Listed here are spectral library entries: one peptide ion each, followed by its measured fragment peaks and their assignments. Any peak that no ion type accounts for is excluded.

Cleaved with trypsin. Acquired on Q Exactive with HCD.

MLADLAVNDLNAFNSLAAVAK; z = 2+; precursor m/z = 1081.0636
101.108 / 255 K immonium, 120.081 / 351 F immonium, 129.102 / 512 y1-H2O+, 147.112 / 281 y1+, 217.136 / 830 a2+
218.149 / 705 y2+, 245.130 / 819 b2+, 316.167 / 354 b3+, 317.216 / 368 y3+, 388.252 / 496 y4+
431.194 / 999 b4+, 459.288 / 466 y5+, 544.277 / 343 b5+, 991.550 / 314 y10+, 1105.593 / 405 y11+
Confidence: 99%